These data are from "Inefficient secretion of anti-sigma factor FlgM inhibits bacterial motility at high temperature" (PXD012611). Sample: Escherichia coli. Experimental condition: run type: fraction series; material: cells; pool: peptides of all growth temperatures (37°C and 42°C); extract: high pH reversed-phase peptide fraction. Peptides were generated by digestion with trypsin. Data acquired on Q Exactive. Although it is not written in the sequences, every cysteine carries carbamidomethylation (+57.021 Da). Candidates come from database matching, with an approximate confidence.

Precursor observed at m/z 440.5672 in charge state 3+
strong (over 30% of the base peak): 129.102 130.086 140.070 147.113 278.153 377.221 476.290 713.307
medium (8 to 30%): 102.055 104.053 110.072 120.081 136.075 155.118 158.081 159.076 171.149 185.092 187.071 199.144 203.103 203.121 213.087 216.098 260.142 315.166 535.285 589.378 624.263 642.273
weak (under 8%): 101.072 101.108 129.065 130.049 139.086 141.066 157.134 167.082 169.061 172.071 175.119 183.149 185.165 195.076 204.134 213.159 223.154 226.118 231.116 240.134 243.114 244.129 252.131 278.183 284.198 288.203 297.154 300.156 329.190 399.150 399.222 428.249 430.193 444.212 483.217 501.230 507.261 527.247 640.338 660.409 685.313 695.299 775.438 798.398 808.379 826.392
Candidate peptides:
1) ETGEKDALVVMK - 0.99
Elemental formula: C56H98N14O20S | Error: -0.4 ppm | Matched intensity: 75% | Cleavages seen: 7 of 11 | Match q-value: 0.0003 | Protein match: Acetyl-coenzyme A carboxylase carboxyl transferase subunit beta (accD, P0A9Q6) | Protein positions: 101-112 | Measured neutral mass: 1318.680 Da
Ion assignments: 101.11 = imm(K), 102.06 = a1, 104.05 = imm(M), 129.10 = y1-H2O, 130.09 = y1-NH3, 141.07 = internal-TG-H2O, 147.11 = y1, 159.08 = internal-TG, 169.06 = internal-GE-H2O, 171.15 = internal-VV-CO, 185.17 = internal-LV-CO, 187.07 = internal-GE, 199.14 = internal-VV, 203.10 = a2, 203.12 = internal-VM-CO, 213.09 = b2-H2O, 213.16 = internal-LV, 231.12 = internal-VM, 244.13 = internal-KD, 260.14 = y2-H2O, 278.15 = y2, 284.20 = internal-ALV, 297.15 = internal-GEK-H2O, 300.16 = internal-DAL, 315.17 = internal-GEK, 377.22 = y3, 399.15 = b4-H2O, 399.22 = internal-DALV, 428.25 = internal-KDAL, 430.19 = internal-GEKD, 444.21 = internal-EKDA, 476.29 = y4, 527.25 = b5-H2O, 589.38 = y5, 642.27 = b6-H2O, 660.41 = y6, 713.31 = b7-H2O, 775.44 = y7, 826.39 = b8-H2O